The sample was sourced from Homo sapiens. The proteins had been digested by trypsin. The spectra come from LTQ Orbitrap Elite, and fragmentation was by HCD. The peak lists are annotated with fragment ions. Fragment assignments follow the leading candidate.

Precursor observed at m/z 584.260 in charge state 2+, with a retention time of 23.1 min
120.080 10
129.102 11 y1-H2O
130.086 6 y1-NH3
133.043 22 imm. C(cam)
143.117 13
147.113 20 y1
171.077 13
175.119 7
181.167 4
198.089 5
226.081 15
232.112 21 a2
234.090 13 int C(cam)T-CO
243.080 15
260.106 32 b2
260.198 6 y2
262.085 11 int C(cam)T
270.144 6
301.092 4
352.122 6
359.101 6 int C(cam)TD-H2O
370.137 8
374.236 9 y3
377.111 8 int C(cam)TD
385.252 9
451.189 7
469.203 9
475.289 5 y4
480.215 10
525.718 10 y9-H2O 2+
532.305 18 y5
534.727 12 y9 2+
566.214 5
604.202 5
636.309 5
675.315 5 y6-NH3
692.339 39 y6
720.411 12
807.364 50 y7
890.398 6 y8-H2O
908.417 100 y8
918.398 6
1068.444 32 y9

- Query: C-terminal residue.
  K, lysine.

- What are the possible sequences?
  VC(cam)TDC(cam)GTNLK, 99%

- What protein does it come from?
  PDZ and LIM domain protein 1 (PDLIM1, O00151), residues 285 to 294.

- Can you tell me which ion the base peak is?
  You are looking at y8 at m/z 908.417, which corresponds to the last 8 residues (TDCGTNLK), charge 1+.

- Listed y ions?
  y1, y2, y3, y4, y5, y6, y7, y8 and y9.

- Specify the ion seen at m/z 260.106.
  The ion b2 gives the peak at m/z 260.106; it corresponds to the first 2 residues (VC), charge 1+.